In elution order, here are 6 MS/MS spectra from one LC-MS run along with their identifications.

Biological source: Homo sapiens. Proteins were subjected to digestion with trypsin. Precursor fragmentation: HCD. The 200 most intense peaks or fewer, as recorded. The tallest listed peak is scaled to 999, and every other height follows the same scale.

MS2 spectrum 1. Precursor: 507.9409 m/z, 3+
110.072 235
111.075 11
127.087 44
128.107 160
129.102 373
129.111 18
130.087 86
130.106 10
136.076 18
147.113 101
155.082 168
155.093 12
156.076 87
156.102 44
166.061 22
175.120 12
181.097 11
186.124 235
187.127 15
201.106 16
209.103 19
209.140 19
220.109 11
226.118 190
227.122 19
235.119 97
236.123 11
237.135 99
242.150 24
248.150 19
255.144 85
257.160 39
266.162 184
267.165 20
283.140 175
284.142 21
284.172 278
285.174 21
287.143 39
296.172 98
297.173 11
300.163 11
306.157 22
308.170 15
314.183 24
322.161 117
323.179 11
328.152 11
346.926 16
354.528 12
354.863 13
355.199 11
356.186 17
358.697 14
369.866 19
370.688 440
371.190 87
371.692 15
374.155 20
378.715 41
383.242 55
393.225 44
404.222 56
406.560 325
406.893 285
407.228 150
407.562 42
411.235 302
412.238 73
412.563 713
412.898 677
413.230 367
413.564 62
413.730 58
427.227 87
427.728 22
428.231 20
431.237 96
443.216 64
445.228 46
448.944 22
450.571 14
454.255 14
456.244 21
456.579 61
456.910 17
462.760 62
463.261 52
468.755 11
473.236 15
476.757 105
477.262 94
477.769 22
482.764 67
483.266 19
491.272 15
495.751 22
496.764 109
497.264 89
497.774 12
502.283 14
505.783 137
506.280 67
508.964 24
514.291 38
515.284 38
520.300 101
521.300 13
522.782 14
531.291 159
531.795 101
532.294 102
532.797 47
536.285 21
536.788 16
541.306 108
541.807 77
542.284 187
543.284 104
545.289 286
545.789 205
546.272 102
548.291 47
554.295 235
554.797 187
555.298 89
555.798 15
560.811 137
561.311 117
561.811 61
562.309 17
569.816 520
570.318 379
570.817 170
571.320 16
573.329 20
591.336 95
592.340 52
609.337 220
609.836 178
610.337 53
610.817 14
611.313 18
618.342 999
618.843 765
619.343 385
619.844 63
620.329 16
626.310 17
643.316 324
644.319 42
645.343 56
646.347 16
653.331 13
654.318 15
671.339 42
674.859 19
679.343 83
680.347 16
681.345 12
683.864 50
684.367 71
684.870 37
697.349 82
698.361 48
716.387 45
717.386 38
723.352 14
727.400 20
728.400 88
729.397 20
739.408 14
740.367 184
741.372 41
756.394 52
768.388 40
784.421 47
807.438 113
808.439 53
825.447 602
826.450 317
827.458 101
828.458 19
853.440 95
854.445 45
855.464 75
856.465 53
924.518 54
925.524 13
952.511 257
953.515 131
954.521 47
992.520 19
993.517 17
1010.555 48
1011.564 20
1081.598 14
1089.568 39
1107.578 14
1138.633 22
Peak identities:
mz,ion
110.07,Imm-H
111.08,Imm-H isotope
128.11,a1
129.10,y1-H2O
129.11,a1 isotope
130.09,y1-NH3
130.11,y1-H2O isotope
147.11,y1
156.10,b1
226.12,internal PGA
227.12,internal PGA isotope
257.16,internal AGK
266.16,y2-H2O
267.17,y2-H2O isotope
283.14,internal PGAG
284.14,internal PGAG isotope
284.17,y2
285.17,y2 isotope
287.14,b2
296.17,y5(2+)
306.16,internal PHA
308.17,internal AHV
314.18,internal GAGK
356.19,y6-NH3(2+)
383.24,y3
411.24,internal PGAGK
412.24,internal PGAGK isotope
412.56,y12(3+)
412.90,y12(3+) isotope
413.23,y12(3+) 2nd isotope
413.56,y12(3+) 3rd isotope
443.22,internal PHAH
445.23,internal HAHV
456.24,y13(3+)
505.78,y9(2+)
506.28,y9(2+) isotope
520.30,y4
521.30,y4 isotope
541.31,y10(2+)
541.81,y10(2+) isotope
542.28,internal PHAHV
543.28,internal PHAHV isotope
569.82,y11(2+)
570.32,y11(2+) isotope
570.82,y11(2+) 2nd isotope
571.32,y11(2+) 3rd isotope
591.34,y5
592.34,y5 isotope
610.82,b12-H2O(2+)
611.31,b12-NH3(2+)
618.34,y12(2+)
618.84,y12(2+) isotope
619.34,y12(2+) 2nd isotope
619.84,y12(2+) 3rd isotope
679.34,internal PHAHVH
680.35,internal PHAHVH isotope
681.35,internal PHAHVH 2nd isotope
683.86,y13(2+)
684.37,y13(2+) isotope
684.87,y13(2+) 2nd isotope
728.40,y6
729.40,y6 isotope
825.45,y7
826.45,y7 isotope
827.46,y7 2nd isotope
828.46,y7 3rd isotope
1010.56,y9
1011.56,y9 isotope
1081.60,y10
1138.63,y11
Peptide: [Acetyl]-IMPGAGKPHAHVHK
ID confidence: 0.99
Monoisotopic mass: 1520.8034 Da | Intensity explained: 55% | Cleavages seen: 12 of 13 | Source protein: Inositol polyphosphate-5-phosphatase A (INPP5A, Q14642) | Organism: Homo sapiens | Order not fixed by the main ion series: G6-K7

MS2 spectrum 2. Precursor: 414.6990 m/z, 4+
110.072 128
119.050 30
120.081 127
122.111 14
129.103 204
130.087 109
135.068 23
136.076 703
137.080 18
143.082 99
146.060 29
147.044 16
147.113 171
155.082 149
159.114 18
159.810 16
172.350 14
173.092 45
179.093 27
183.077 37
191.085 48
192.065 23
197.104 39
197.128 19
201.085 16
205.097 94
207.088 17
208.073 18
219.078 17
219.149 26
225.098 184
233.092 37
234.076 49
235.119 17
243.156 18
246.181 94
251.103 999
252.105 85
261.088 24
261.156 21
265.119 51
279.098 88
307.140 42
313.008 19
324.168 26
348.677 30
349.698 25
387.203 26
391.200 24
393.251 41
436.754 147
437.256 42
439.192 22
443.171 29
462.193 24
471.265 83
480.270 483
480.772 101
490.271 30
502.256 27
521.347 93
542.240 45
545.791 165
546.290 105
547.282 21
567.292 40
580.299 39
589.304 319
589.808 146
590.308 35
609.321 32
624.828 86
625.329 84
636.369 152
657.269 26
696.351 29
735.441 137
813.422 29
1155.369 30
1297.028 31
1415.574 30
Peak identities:
mz,ion
110.07,Imm-H
120.08,Imm-F
129.10,y1-H2O
130.09,y1-NH3
136.08,Imm-Y
137.08,Imm-Y isotope
147.11,y1
173.09,internal EA-CO
183.08,internal EA-H2O
191.09,internal SM-CO
197.10,internal SH-CO
197.13,y3(2+)
201.09,internal EA
207.09,internal SH-H2O
219.08,internal SM
225.10,internal SH
246.18,y2
251.10,a2
252.11,a2 isotope
261.09,b2-H2O
279.10,b2
324.17,internal SHV
391.20,internal DKF
393.25,y3
436.75,y7(2+)
437.26,y7(2+) isotope
439.19,internal SHVD
443.17,internal SMSH
471.27,y8-H2O(2+)
480.27,y8(2+)
480.77,y8(2+) isotope
490.27,internal VDKF
521.35,y4
545.79,y9(2+)
546.29,y9(2+) isotope
580.30,y10-H2O(2+)
589.30,y10(2+)
589.81,y10(2+) isotope
590.31,y10(2+) 2nd isotope
624.83,y11(2+)
625.33,y11(2+) isotope
636.37,y5
735.44,y6
Peptide: N[Deamidated]YEASMSHVDKFVK
ID confidence: 0.99
Monoisotopic mass: 1654.7661 Da | Intensity explained: 81% | Cleavages seen: 12 of 13 | Source protein: Inositol polyphosphate-5-phosphatase A (INPP5A, Q14642) | Organism: Homo sapiens | Order not fixed by the main ion series: N1-Y2

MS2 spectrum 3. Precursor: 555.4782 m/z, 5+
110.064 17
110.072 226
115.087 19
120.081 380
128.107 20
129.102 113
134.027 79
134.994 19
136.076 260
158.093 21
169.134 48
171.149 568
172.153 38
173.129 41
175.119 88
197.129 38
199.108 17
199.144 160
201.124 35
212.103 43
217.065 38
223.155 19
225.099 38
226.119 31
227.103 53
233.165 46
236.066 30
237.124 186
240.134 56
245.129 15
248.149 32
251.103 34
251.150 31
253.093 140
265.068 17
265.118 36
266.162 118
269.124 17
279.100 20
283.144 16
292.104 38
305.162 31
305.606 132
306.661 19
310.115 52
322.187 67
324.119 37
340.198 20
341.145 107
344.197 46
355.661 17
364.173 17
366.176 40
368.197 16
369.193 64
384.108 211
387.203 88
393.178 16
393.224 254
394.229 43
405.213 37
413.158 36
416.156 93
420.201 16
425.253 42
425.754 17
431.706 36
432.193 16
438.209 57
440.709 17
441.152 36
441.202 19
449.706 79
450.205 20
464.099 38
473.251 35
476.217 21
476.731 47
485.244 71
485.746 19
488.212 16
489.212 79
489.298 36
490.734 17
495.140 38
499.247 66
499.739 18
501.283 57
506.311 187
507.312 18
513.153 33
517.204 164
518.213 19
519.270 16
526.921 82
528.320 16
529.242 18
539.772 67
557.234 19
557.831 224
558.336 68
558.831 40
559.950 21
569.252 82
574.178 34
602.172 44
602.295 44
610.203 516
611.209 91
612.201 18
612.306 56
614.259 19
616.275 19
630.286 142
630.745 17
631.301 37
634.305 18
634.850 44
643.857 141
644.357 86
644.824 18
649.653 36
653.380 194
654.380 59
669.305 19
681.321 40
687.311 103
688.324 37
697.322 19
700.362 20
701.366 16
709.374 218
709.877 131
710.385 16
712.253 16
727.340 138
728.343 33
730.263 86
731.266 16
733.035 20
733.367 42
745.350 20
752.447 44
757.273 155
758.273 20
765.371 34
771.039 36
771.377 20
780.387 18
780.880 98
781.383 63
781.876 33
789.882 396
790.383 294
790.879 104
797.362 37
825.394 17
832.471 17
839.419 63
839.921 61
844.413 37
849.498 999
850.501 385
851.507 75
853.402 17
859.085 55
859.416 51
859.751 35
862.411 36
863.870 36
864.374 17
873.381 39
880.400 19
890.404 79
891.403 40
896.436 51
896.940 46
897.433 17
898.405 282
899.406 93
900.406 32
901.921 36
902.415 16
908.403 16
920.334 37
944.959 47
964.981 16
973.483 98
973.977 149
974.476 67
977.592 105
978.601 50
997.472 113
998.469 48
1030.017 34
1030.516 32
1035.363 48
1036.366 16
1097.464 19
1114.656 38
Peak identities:
mz,ion
110.07,Imm-H
120.08,Imm-F
136.08,Imm-Y
158.09,y1-NH3
169.13,internal PV-CO
171.15,a2
172.15,a2 isotope
173.13,internal VT-CO
175.12,y1
197.13,internal PV
199.14,b2
201.12,internal VT
223.16,internal HI-CO
225.10,internal DH-CO
237.12,internal TY-CO
251.10,internal YD-CO
251.15,internal HI
253.09,internal DH
265.12,internal TY
266.16,internal HK
279.10,internal YD
305.16,y2-NH3
310.12,internal GDH
322.19,y2
344.20,internal PVF
366.18,internal DHI
393.22,y3
394.23,y3 isotope
416.16,internal YDH
425.25,y7(2+)
425.75,y7(2+) isotope
438.21,internal GDHK
473.25,y12(3+)
489.30,y8(2+)
506.31,y4
507.31,y4 isotope
517.20,internal TYDH
528.32,internal PVFLA
529.24,internal YDHI
557.83,y9(2+)
558.34,y9(2+) isotope
634.85,y11-H2O(2+)
643.86,y11(2+)
644.36,y11(2+) isotope
653.38,y5
654.38,y5 isotope
697.32,b6-H2O
700.36,y12-H2O(2+)
709.37,y12(2+)
709.88,y12(2+) isotope
710.39,y12(2+) 2nd isotope
752.45,y6
771.04,y20(3+)
771.38,y20(3+) isotope
780.39,y13-H2O(2+)
780.88,y13-NH3(2+)
781.38,y13-NH3(2+) isotope
825.39,y21(3+)
832.47,y7-NH3
849.50,y7
850.50,y7 isotope
851.51,y7 2nd isotope
859.09,y22(3+)
859.42,y22(3+) isotope
859.75,y22(3+) 2nd isotope
896.44,y15(2+)
896.94,y15(2+) isotope
897.43,y15(2+) 2nd isotope
944.96,y16(2+)
973.48,y17(2+)
973.98,y17(2+) isotope
974.48,y17(2+) 2nd isotope
977.59,y8
978.60,y8 isotope
1030.02,y18(2+)
1030.52,y18(2+) isotope
1114.66,y9
Peptide: VVTYDHIGPN[Deamidated]VC[Carbamidomethyl]MGDHKPVFLAFR
ID confidence: 0.99
Monoisotopic mass: 2772.3516 Da | Intensity explained: 53% | Cleavages seen: 18 of 23 | Source protein: Inositol polyphosphate-5-phosphatase A (INPP5A, Q14642) | Organism: Homo sapiens | Order not fixed by the main ion series: D5-H6, N10-C12, G14-D15

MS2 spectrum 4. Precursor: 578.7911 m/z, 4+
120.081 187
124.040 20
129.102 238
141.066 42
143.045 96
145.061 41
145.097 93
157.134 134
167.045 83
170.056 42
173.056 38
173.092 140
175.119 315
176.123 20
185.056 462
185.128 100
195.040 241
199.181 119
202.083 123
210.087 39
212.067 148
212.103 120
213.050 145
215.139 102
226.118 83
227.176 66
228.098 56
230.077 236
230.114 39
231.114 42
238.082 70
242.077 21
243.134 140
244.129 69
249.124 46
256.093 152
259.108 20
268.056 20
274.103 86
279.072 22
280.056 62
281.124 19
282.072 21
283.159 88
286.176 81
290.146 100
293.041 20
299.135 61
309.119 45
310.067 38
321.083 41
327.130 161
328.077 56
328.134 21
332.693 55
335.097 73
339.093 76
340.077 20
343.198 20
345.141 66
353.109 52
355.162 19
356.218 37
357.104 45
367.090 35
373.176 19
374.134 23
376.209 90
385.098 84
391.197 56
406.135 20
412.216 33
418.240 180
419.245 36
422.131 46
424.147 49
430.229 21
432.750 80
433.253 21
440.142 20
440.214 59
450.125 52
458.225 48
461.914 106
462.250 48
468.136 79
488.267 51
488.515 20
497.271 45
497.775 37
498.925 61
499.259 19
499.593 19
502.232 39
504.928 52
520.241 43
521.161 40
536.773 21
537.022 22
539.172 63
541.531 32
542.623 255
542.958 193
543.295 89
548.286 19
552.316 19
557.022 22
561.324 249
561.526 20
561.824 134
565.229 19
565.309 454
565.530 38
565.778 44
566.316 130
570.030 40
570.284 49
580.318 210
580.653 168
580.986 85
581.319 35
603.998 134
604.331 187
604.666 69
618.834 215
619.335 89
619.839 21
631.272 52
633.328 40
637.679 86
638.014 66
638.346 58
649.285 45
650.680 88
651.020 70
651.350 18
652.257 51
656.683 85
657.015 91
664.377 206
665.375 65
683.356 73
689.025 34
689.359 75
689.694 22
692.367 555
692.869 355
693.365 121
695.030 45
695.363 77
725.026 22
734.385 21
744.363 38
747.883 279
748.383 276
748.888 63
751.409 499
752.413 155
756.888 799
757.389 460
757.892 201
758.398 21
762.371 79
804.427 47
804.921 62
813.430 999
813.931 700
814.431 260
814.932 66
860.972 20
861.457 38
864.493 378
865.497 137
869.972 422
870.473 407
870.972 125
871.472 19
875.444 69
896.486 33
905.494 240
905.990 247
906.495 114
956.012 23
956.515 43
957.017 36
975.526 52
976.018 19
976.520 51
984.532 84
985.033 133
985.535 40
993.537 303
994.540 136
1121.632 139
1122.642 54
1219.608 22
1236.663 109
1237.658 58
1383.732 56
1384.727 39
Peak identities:
mz,ion
120.08,Imm-F
145.06,internal N[Deamidated]G-CO
145.10,internal TA-CO
157.13,internal AL-CO
173.06,internal N[Deamidated]G
173.09,internal TA
175.12,y1
176.12,y1 isotope
185.13,internal AL
199.18,internal LL-CO
202.08,a2
212.07,b2-H2O
212.10,internal GTA-H2O
213.05,b2-NH3
215.14,internal LE-CO
227.18,internal LL
230.08,b2
230.11,internal GTA
243.13,internal LE
244.13,internal DK
256.09,internal N[Deamidated]GT-H2O
274.10,internal N[Deamidated]GT
283.16,y4(2+)
286.18,internal TAL
290.15,y2
328.08,b3-NH3
332.69,y5(2+)
343.20,internal GTAL
345.14,internal N[Deamidated]GTA
356.22,internal LLE
376.21,y6(2+)
385.10,b4-NH3
391.20,internal FDK
418.24,y3
419.25,y3 isotope
432.75,y7(2+)
433.25,y7(2+) isotope
461.91,y11(3+)
462.25,y11(3+) isotope
488.27,y8-H2O(2+)
497.27,y8(2+)
497.78,y8(2+) isotope
504.93,y12(3+)
520.24,internal EFDK
542.62,y13(3+)
542.96,y13(3+) isotope
543.30,y13(3+) 2nd isotope
548.29,y4-NH3
552.32,y9-H2O(2+)
561.32,y9(2+)
561.82,y9(2+) isotope
565.31,y4
566.32,y4 isotope
604.00,y15(3+)
604.33,y15(3+) isotope
604.67,y15(3+) 2nd isotope
618.83,y10(2+)
619.34,y10(2+) isotope
619.84,y10(2+) 2nd isotope
637.68,y16(3+)
638.01,y16(3+) isotope
638.35,y16(3+) 2nd isotope
656.68,y17(3+)
657.02,y17(3+) isotope
664.38,y5
665.38,y5 isotope
683.36,y11-H2O(2+)
692.37,y11(2+)
692.87,y11(2+) isotope
693.37,y11(2+) 2nd isotope
695.03,y18(3+)
695.36,y18(3+) isotope
734.39,y6-NH3
747.88,y12-H2O(2+)
748.38,y12-H2O(2+) isotope
748.89,y12-H2O(2+) 2nd isotope
751.41,y6
752.41,y6 isotope
756.89,y12(2+)
757.39,y12(2+) isotope
757.89,y12(2+) 2nd isotope
758.40,y12(2+) 3rd isotope
804.43,y13-H2O(2+)
804.92,y13-NH3(2+)
813.43,y13(2+)
813.93,y13(2+) isotope
814.43,y13(2+) 2nd isotope
814.93,y13(2+) 3rd isotope
860.97,y14-H2O(2+)
861.46,y14-NH3(2+)
864.49,y7
865.50,y7 isotope
869.97,y14(2+)
870.47,y14(2+) isotope
870.97,y14(2+) 2nd isotope
871.47,y14(2+) 3rd isotope
896.49,y15-H2O(2+)
905.49,y15(2+)
905.99,y15(2+) isotope
906.50,y15(2+) 2nd isotope
956.01,y16(2+)
956.52,y16(2+) isotope
957.02,y16(2+) 2nd isotope
975.53,y8-H2O
984.53,y17(2+)
985.03,y17(2+) isotope
985.54,y17(2+) 2nd isotope
993.54,y8
994.54,y8 isotope
1121.63,y9
1122.64,y9 isotope
1236.66,y10
1237.66,y10 isotope
1383.73,y11
1384.73,y11 isotope
Peptide: DNN[Deamidated]GTALLEFDKELSVFKDR
ID confidence: 0.98
Monoisotopic mass: 2311.1332 Da | Intensity explained: 78% | Cleavages seen: 18 of 19 | Source protein: Inositol polyphosphate-5-phosphatase A (INPP5A, Q14642) | Organism: Homo sapiens | Order not fixed by the main ion series: D1-N2

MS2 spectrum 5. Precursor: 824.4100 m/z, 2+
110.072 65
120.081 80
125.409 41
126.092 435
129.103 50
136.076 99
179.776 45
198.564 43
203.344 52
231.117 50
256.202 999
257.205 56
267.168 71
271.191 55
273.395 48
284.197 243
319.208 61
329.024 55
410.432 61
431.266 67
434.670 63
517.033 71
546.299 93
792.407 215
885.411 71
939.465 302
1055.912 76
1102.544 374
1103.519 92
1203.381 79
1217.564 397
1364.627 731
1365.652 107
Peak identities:
mz,ion
120.08,Imm-F
136.08,Imm-Y
256.20,a2
257.21,a2 isotope
267.17,b2-NH3
284.20,b2
431.27,b3
546.30,b4
792.41,y6
939.47,y7
1102.54,y8
1217.56,y9
1364.63,y10
Peptide: [Acetyl]-KLFDYFNQEVFR
ID confidence: 0.85
Monoisotopic mass: 1646.8093 Da | Intensity explained: 70% | Cleavages seen: 5 of 11 | Source protein: Inositol polyphosphate-5-phosphatase A (INPP5A, Q14642) | Organism: Homo sapiens | Order not fixed by the main ion series: K1-L2, N7-R12

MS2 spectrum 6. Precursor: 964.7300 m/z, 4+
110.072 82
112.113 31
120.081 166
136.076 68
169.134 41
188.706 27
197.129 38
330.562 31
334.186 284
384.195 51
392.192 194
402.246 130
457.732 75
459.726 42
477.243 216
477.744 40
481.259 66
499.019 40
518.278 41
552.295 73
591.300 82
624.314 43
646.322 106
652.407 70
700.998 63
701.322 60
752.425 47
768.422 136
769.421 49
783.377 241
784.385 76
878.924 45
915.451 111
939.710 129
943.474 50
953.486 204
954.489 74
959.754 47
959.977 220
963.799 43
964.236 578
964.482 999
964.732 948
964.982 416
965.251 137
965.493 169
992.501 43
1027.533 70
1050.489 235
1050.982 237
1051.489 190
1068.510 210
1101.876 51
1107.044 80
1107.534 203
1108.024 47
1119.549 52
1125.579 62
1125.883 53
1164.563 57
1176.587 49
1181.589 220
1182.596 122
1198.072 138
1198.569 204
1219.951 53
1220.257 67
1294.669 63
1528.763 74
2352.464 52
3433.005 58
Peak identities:
mz,ion
110.07,Imm-H
120.08,Imm-F
136.08,Imm-Y
392.19,y6(2+)
402.25,y3
477.24,y8(2+)
477.74,y8(2+) isotope
481.26,y12(3+)
591.30,y10(2+)
646.32,y5
701.32,b18(3+)
783.38,y6
784.39,y6 isotope
953.49,y8
954.49,y8 isotope
964.73,p(4+)
964.98,p(4+) isotope
1050.49,y9-H2O
1051.49,y9-H2O isotope
1068.51,y9
1107.53,y19(2+)
1164.56,b20(2+)
1181.59,y10
1182.60,y10 isotope
1219.95,y31(3+)
1294.67,y11
1528.76,y13
Peptide: [Acetyl]-VGHFASQFLGYQQHDSQELLSFLLDGLHEDLNR
ID confidence: 0.90
Monoisotopic mass: 3854.8653 Da | Intensity explained: 48% | Cleavages seen: 12 of 32 | Source protein: Ubiquitin carboxyl-terminal hydrolase 11 (USP11, P51784) | Organism: Homo sapiens | Order not fixed by the main ion series: V1-G2, H3-H14, D15-E18, G26-L27, E29-D30, L31-R33